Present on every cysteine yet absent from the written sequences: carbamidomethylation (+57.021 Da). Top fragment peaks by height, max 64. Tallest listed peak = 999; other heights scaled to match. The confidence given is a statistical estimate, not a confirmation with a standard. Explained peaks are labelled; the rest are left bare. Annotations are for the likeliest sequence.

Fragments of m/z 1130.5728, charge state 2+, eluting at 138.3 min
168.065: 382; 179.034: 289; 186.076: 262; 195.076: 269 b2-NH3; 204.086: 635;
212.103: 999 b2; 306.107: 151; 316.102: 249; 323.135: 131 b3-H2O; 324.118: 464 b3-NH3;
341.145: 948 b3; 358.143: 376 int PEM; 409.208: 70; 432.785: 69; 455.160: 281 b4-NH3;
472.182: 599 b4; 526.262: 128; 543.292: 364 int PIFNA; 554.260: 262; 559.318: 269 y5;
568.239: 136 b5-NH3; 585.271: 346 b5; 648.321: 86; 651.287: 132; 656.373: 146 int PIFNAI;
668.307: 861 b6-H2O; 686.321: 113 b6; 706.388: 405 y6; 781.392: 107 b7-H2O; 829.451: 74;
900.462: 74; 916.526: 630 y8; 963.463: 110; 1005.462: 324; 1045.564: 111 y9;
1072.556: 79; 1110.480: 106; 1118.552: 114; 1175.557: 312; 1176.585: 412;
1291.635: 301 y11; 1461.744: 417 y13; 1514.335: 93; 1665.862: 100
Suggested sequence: NPEMITIGIDMEPIFNAINK (99%)
Monoisotopic mass: 2259.1279 Da
Error: +1.4 ppm
Bond coverage: 11 of 19
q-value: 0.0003
Organism: Salmo salar
Residues whose order the peaks leave open: N1-P2, G8-I9, D10-M11, P13-I14, N16-K20

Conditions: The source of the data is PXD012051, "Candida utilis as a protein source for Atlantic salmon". Biological source: Salmo salar. Recorded for this sample: material: blood plasma. Proteolytic enzyme: trypsin. The measurements were made on Q Exactive.